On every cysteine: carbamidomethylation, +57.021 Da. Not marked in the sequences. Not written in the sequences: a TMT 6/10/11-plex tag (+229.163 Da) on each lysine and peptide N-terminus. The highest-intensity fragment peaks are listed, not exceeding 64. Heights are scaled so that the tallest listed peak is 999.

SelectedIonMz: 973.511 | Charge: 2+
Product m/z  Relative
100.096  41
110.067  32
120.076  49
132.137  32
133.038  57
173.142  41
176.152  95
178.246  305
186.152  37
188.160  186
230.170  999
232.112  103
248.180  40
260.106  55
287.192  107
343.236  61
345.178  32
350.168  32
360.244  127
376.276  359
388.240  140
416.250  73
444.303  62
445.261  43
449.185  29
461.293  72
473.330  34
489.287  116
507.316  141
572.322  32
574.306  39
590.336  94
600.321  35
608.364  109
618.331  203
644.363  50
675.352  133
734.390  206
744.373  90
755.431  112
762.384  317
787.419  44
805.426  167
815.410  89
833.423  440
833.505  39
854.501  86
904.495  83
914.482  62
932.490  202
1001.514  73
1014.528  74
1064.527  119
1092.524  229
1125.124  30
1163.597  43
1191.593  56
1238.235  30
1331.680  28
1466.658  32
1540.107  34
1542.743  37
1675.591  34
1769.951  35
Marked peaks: 230.170 is whole tag; 232.112 is internal VC-CO; 260.106 is internal VC; 287.192 is b1+; 360.244 is a2+; 376.276 is y1+; 388.240 is b2+; 461.293 is a3+; 489.287 is b3+; 507.316 is y2+; 590.336 is a4+; 600.321 is b4-H2O+; 608.364 is y3+; 618.331 is b4+; 675.352 is b5+; 734.390 is a6+; 744.373 is b6-H2O+; 755.431 is y4+; 762.384 is b6+; 805.426 is a7+; 815.410 is b7-H2O+; 833.423 is b7+; 854.501 is y5+; 904.495 is a8+; 914.482 is b8-H2O+; 932.490 is b8+; 1014.528 is y6+; 1064.527 is a9+; 1092.524 is b9+; 1163.597 is a10+; 1191.593 is b10+
Ranking:
  GTTEGSAVCVFTMK	0.99
Molecular formula: C78[13C]8H142N18[15N]2O26S2 | Theoretical neutral mass: 1945.0055 Da | Explained intensity: 74% | Bonds covered: 13 of 13 | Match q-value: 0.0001 | Species: Homo sapiens | Precursor neutral mass: 1945.007 Da

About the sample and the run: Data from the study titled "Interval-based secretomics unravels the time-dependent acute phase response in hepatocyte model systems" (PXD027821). The biological source of the sample is Homo sapiens. Recorded for this sample: material: secretome (cell culture supernatant). For digestion, trypsin was used. Instrument of acquisition: Q Exactive.